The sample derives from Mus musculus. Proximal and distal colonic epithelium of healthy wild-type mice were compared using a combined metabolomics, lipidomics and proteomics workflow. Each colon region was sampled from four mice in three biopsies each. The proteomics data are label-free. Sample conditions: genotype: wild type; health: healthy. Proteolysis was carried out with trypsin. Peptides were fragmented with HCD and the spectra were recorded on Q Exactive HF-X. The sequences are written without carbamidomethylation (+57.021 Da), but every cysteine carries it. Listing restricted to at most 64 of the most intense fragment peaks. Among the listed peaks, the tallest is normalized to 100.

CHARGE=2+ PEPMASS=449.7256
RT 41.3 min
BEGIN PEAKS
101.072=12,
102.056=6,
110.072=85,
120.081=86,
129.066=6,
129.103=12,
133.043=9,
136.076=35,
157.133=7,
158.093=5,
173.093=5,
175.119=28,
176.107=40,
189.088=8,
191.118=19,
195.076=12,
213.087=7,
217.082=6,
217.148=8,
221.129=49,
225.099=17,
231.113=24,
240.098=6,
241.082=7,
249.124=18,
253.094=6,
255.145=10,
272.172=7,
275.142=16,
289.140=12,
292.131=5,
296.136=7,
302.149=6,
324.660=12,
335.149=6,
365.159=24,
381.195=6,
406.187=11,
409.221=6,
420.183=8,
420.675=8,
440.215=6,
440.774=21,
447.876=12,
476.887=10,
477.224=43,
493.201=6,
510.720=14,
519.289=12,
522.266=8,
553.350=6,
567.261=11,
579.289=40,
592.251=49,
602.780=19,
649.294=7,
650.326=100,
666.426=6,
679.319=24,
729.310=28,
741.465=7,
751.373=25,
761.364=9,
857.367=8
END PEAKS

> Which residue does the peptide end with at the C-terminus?
The residue is arginine (R).

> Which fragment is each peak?
120.081 -> immonium F; 136.076 -> immonium Y; 158.093 -> y1-NH3; 175.119 -> y1; 221.129 -> a2; 231.113 -> b2-H2O; 249.124 -> b2; 255.145 -> y2-NH3; 272.172 -> y2; 302.149 -> b3-H2O; 522.266 -> y4; 579.289 -> y5; 650.326 -> y6; 751.373 -> y7

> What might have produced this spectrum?
FTAGSYPR [99%]